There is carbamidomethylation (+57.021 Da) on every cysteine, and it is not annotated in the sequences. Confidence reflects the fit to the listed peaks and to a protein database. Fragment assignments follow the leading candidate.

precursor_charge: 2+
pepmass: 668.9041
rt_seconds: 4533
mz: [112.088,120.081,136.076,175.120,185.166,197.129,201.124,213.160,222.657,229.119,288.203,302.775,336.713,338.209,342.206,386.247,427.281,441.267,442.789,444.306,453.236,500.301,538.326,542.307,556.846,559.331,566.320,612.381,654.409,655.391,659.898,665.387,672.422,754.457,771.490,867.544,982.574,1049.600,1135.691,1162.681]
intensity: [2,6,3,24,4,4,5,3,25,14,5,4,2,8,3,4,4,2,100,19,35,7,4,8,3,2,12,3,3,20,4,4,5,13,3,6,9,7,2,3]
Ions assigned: 112.088 = R-NH3 immonium, 175.120 = y1, 185.166 = int(LV-CO), 197.129 = a2, 201.124 = int(ID-CO), 213.160 = int(LV), 229.119 = int(ID), 288.203 = y2, 336.713 = y5++, 338.209 = b3, 342.206 = int(IID), 386.247 = y6++, 427.281 = y3-NH3, 442.789 = y7++, 444.306 = y3, 453.236 = b4, 500.301 = y8++, 538.326 = a5, 542.307 = y4-NH3, 556.846 = y9++, 559.331 = y4, 566.320 = b5, 654.409 = y5-H2O, 655.391 = y5-NH3, 659.898 = precursor-H2O++, 665.387 = b6, 672.422 = y5, 754.457 = y6-NH3, 771.490 = y6, 867.544 = y7-NH3, 982.574 = y8-NH3, 1049.600 = b9, 1162.681 = b10
Hits: {"(pyro)-EIIDLVLDRIR": "moderate"}

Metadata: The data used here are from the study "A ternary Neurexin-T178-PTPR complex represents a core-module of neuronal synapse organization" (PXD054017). Organisms in this study: Mus musculus and Rattus norvegicus. Enzyme used for proteolysis: trypsin. Note that fragmentation was by HCD.